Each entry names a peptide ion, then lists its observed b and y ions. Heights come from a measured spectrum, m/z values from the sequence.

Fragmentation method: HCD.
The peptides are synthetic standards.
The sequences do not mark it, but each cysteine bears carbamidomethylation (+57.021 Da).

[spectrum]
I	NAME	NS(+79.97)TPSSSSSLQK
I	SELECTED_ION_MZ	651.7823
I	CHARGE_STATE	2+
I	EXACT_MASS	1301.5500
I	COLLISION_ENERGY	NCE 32
mass                  relative abundance    assignment
-----------------------------------------------------------------
147.11                50                    y1
275.17                40                    y2
282.05                60                    b2
383.10                10                    b3
388.26                20                    y3
460.74                180                   y9^2
475.29                30                    y4
511.26                20                    y10^2
562.32                40                    y5
649.35                80                    y6
736.38                90                    y7
823.42                120                   y8
920.47                999                   y9
1021.52               50                    y10

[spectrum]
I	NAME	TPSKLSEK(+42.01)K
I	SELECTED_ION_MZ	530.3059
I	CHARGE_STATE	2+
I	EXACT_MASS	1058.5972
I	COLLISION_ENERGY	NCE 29
mass                  relative abundance    assignment
-----------------------------------------------------------------
147.11                190                   y1
199.11                230                   b2
286.14                110                   b3
317.22                130                   y2
387.74                30                    y6^2
431.26                340                   y7^2
479.78                999                   y8^2
774.47                170                   y6
861.50                460                   y7
913.50                70                    b8
958.56                60                    y8

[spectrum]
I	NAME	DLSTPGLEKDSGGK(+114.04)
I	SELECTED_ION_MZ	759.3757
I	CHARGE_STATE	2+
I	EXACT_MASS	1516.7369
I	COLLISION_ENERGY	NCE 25
mass                  relative abundance    assignment
-----------------------------------------------------------------
229.12                200                   b2
261.16                70                    y1
316.15                90                    b3
318.18                40                    y2
375.20                40                    y3
417.20                50                    b4
462.23                50                    y4
551.28                669                   y10^2
577.26                20                    y5
601.80                200                   y11^2
645.32                160                   y12^2
684.36                30                    b7
701.86                50                    y13^2
705.35                60                    y6
813.40                10                    b8
834.40                100                   y7
947.48                40                    y8
1004.50               70                    y9
1056.52               40                    b10
1101.55               999                   y10
1143.55               30                    b11
1200.57               20                    b12
1202.60               50                    y11
1257.60               30                    b13
1289.63               60                    y12

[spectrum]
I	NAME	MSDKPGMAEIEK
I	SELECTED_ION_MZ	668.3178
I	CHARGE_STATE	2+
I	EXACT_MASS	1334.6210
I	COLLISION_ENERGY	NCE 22
mass                  relative abundance    assignment
-----------------------------------------------------------------
147.11                150                   y1
219.08                40                    b2
276.16                100                   y2
334.11                100                   b3
389.24                70                    y3
462.20                260                   b4
501.77                190                   y9^2
518.28                20                    y4
530.74                20                    b10^2
559.28                160                   y10^2
589.32                40                    y5
602.80                150                   y11^2
747.32                20                    b7
777.38                50                    y7
818.35                30                    b8
874.43                999                   y8
947.40                70                    b9
1002.53               40                    y9
1060.48               100                   b10
1117.56               40                    y10
1189.52               100                   b11
1204.59               30                    y11

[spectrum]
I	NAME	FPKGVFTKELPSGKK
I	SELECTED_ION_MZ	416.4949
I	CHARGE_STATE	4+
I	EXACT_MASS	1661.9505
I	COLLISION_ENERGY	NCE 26
mass                  relative abundance    assignment
-----------------------------------------------------------------
147.11                140                   y1
166.62                10                    y3^2
245.13                90                    b2
258.66                380                   y5^2
265.16                20                    b5^2
275.21                40                    y2
296.18                50                    y8^3
315.20                40                    y6^2
329.87                40                    y9^3
332.23                220                   y3
338.69                30                    b6^2
345.53                20                    b9^3
373.22                50                    b3
378.89                90                    y10^3
379.72                490                   y7^2
383.22                60                    b10^3
389.22                30                    b7^2
415.57                30                    b11^3
419.26                589                   y4
430.24                40                    b4
430.92                30                    y12^3
443.77                120                   y8^2
453.27                50                    b8^2
473.62                210                   y13^3
494.30                240                   y9^2
505.97                999                   y14^3
516.31                450                   y5
517.79                230                   b9^2
529.31                180                   b5
567.83                140                   y10^2
574.33                549                   b10^2
629.40                50                    y6
645.87                140                   y12^2
676.38                50                    b6
709.92                50                    y13^2
758.44                80                    y7
777.43                40                    b7

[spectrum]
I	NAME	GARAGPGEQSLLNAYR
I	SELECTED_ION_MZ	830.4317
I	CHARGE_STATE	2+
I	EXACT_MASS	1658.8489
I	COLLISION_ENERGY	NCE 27
mass                  relative abundance    assignment
-----------------------------------------------------------------
129.07                110                   b2
175.12                999                   y1
285.17                509                   b3
338.18                170                   y2
356.20                180                   b4
413.23                130                   b5
523.26                190                   y4
624.32                270                   y11^2
636.35                150                   y5
652.83                250                   y12^2
661.84                430                   b14^2
688.35                190                   y13^2
696.34                579                   b8
749.43                120                   y6
766.40                180                   y14^2
836.46                220                   y7
911.43                160                   b10
964.52                579                   y8
1024.52               290                   b11
1137.60               400                   b12
1150.59               140                   y10
1247.64               490                   y11
1251.64               250                   b13
1304.66               460                   y12
1322.68               190                   b14
1375.70               579                   y13
1485.74               599                   b15

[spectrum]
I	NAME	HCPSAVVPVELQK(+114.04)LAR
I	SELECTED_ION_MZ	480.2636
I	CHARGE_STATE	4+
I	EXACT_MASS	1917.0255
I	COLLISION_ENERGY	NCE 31
mass                  relative abundance    assignment
-----------------------------------------------------------------
175.12                100                   y1
241.59                10                    b4^2
246.16                110                   y2
298.10                340                   b2
326.65                40                    b6^2
359.24                120                   y3
365.22                30                    y5^2
376.18                20                    b7^2
389.90                120                   y9^3
482.18                30                    b4
486.29                20                    y7^2
535.82                70                    y8^2
553.22                549                   b5
584.35                999                   y9^2
601.38                170                   y4
633.88                60                    y10^2
652.29                939                   b6
729.44                200                   y5
751.36                90                    b7
842.52                230                   y6
971.56                500                   y7
1070.63               110                   y8

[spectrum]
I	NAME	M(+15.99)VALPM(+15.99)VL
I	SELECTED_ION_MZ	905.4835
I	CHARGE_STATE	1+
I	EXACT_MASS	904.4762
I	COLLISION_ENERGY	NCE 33
mass                  relative abundance    assignment
-----------------------------------------------------------------
231.17                10                    y2
247.11                250                   b2
318.15                500                   b3
378.21                70                    y3
431.23                60                    b4
475.26                999                   y4
528.29                20                    b5
588.34                70                    y5
675.32                10                    b6
774.39                20                    b7

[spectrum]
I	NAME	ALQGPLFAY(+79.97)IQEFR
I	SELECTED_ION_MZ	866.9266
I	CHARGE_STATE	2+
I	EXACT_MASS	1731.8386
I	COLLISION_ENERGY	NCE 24
mass                  relative abundance    assignment
-----------------------------------------------------------------
175.12                60                    y1
185.13                150                   b2
313.19                250                   b3
322.19                130                   y2
370.21                220                   b4
451.23                120                   y3
467.26                30                    b5
577.26                70                    y8^2
579.29                170                   y4
580.35                160                   b6
682.33                619                   y10^2
692.37                160                   y5
710.84                679                   y11^2
727.41                200                   b7
774.87                999                   y12^2
798.45                100                   b8
831.41                120                   y13^2
935.40                380                   y6
1006.44               879                   y7
1041.48               40                    b9
1153.51               659                   y8
1266.59               80                    y9
1282.62               40                    b11
1363.64               519                   y10
1411.67               30                    b12
1420.67               749                   y11